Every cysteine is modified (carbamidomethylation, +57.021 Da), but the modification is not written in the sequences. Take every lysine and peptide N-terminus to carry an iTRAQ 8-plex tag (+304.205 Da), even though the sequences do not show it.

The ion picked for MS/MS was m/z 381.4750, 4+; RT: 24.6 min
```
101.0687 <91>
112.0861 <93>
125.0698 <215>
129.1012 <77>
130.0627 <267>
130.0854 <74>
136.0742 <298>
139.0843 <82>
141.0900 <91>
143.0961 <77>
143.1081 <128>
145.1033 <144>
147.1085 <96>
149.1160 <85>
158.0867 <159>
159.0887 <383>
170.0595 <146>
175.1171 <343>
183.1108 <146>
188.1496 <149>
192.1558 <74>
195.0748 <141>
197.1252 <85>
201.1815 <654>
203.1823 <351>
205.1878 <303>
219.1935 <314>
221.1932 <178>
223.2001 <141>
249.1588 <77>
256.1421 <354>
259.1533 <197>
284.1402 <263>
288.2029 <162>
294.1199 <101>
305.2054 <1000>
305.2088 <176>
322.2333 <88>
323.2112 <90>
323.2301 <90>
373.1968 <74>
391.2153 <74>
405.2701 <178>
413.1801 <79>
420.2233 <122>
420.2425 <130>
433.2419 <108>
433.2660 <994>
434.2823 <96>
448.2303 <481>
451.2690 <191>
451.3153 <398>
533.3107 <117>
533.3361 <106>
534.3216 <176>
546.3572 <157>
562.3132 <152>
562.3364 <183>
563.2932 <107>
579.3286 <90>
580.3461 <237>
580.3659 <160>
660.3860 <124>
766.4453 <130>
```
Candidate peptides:
1. QLNPWEK (prob. 99%)
Modified residues: only the fixed ones | Intensity explained: 17% | Bond coverage: 6 of 6 | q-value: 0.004 | Taxon: Felis catus | Precursor neutral mass: 1521.871 Da | Order not shown by the fragments: none
Annotation: b1 = 433.2660, y1 = 451.3153, a1 = 405.2701, y2 = 580.3659, b2 = 546.3572, y3 = 766.4453, b3 = 660.3860

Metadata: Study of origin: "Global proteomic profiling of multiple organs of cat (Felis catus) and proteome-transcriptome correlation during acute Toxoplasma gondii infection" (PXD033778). The sample originates from Felis catus. The sample: time: 7 days post-infection. The digesting enzyme was trypsin. MS/MS acquired on TripleTOF 5600.